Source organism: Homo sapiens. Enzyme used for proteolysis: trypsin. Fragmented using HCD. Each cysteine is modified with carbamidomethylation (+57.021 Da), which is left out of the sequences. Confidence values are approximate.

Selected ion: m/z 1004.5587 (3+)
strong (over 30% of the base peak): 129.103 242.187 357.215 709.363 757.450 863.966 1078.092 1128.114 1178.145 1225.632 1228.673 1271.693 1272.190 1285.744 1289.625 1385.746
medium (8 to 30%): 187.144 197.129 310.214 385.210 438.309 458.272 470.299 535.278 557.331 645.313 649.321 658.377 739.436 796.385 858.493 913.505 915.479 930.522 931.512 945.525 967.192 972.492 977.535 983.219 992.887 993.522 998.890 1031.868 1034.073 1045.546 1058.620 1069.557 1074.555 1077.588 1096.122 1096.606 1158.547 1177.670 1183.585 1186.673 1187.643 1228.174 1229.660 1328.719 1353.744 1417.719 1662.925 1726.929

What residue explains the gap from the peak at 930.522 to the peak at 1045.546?
Peak-to-peak difference 115.024; matches aspartate (D), residue mass 115.027.

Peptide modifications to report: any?
Yes, it carries oxidation on M18.

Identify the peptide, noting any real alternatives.
* LKDLSTVTSLQVPVLKPM[Oxidation]DLMVEVSPR (0.95)

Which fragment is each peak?
1128.11 -> y20²⁺, 1289.63 -> y11, 863.97 -> y15²⁺, 1272.19 -> y23²⁺ isotope, 242.19 -> b2, 1225.63 -> y11-CH4SO, 1228.67 -> y22²⁺ isotope, 1285.74 -> b12, 1078.09 -> y19²⁺ isotope, 1385.75 -> y25²⁺, 757.45 -> b7, 1271.69 -> y23²⁺, 357.22 -> b3, 709.36 -> y12²⁺, 1726.93 -> y15, 1077.59 -> y19²⁺, 438.31 -> int PVLK, 470.30 -> b4, 645.31 -> y11²⁺, 1228.17 -> y22²⁺, 998.89 -> precursor-NH3³⁺, 1353.74 -> y25-CH4SO²⁺, 1058.62 -> b10, 557.33 -> b5, 977.54 -> y17²⁺, 197.13 -> int VP, 930.52 -> y8, 913.51 -> y16²⁺, 945.53 -> b9, 1096.12 -> y20-CH4SO²⁺, 983.22 -> precursor-CH4SO³⁺, 1662.93 -> y15-CH4SO, 1417.72 -> y12, 658.38 -> b6, 858.49 -> b8, 1034.07 -> y18²⁺, 310.21 -> int PVL, 739.44 -> b7-H2O, 458.27 -> y4, 1045.55 -> y9, 1186.67 -> b11

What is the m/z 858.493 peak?
The signal at m/z 858.493 corresponds to b8, namely the first 8 residues (LKDLSTVT), charge 1+.

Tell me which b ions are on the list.
b2, b3, b4, b5, b6, b7, b8, b9, b10, b11 and b12.